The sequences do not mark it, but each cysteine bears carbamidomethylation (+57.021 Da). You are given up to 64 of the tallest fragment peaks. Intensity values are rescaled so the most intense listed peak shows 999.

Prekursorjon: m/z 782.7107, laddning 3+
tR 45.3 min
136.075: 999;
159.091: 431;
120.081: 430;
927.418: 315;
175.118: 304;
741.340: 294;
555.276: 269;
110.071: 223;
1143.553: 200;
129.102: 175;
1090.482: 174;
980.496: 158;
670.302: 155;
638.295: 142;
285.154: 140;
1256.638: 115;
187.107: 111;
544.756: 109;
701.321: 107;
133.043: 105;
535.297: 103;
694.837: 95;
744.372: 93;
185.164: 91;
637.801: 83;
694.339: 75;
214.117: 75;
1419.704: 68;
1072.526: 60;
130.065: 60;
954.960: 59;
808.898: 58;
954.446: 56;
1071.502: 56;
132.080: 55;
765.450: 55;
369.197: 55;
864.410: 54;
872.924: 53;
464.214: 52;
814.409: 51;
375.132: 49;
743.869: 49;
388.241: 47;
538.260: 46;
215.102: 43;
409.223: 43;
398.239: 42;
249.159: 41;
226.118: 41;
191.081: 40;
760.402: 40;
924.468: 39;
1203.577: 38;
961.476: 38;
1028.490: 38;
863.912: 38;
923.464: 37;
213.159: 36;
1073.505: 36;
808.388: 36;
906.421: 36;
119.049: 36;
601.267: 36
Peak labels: imm. Y (136.075); imm. W (159.091); y7 (927.418); y1 (175.118); y6 (741.340); y4 (555.276); imm. H (110.071); b10 (1143.553); y8 (1090.482); b9 (980.496); y5 (670.302); b3 (285.154); b11 (1256.638); b5 (535.297); b2 (214.117); b12 (1419.704); y3 (369.197); y7++ (464.214); b4 (398.239); internal PQ (226.118); b7 (760.402); b8 isotope (924.468); y9 (1203.577); b8 (923.464); y14++ (906.421)
Assignment: [Carbamyl]-GLALHPQYGYLYWADWGHR - confident, 99%
Modified residues: carbamylation on the N-terminus; Explained intensity: 60%; Source protein: Low-density lipoprotein receptor-related protein 2 (LRP2, P98164); Residues: 3325-3343

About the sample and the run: The origin of the sample is Homo sapiens. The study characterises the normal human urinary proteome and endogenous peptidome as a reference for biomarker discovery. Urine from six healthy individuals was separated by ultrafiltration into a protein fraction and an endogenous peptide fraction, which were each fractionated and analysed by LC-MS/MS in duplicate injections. Sample details: material: urine; clinical group: healthy; extract: protein fraction (ultrafiltration retentate, digested); fraction: fraction 7-9; method: LC-MS/MS, Q Exactive. Peptides were fragmented with HCD.